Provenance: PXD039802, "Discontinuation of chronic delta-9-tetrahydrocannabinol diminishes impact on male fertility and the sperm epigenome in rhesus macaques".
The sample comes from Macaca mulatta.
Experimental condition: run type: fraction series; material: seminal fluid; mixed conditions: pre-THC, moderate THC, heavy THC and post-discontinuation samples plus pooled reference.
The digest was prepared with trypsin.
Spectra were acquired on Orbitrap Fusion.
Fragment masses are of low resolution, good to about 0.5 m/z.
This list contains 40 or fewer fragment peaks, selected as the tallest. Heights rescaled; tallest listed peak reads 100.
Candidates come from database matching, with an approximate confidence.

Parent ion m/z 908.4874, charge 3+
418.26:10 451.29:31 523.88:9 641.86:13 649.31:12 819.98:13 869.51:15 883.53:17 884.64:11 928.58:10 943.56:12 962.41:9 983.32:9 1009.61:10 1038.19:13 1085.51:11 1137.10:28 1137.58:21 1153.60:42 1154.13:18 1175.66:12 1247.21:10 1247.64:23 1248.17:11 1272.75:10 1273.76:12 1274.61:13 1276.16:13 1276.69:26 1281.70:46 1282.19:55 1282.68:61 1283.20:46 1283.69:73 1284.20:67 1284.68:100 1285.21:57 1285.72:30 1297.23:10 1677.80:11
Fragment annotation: 451.29 (y1 +K[TMTpro]); 883.53 (y2 +K[TMTpro]); 523.88 (y3 2+ +Y); 1175.66 (y4 +E); 1276.69 (y5 +T); 819.98 (y8 2+ +NTF); 1009.61 (y11 2+ +YSE); 1038.19 (y12 2+ +G); 1153.60 (y14 2+ +C[Carbamidomethyl]A); 418.26 (b1 +[TMTpro]-L); 649.31 (b3 +C[Carbamidomethyl]A); 869.51 (b5 +GY); 1085.51 (b7 +SE); 1677.80 (b12); 1137.10 (b14 2+ +YK[TMTpro]); 641.86 (b9-H2O 2+)
ID: [TMTpro]-LC[Carbamidomethyl]AGYSENTFTEYK[TMTpro]K[TMTpro] [firm]
Modified residues: a TMTpro tag on the N-terminus, carbamidomethylation on C2, a TMTpro tag on K14 and a TMTpro tag on K15 | Chemical formula: C104[13C]21H194N22[15N]6O36S | Theoretical neutral mass: 2722.4458 Da | Observed mass: 2722.440 Da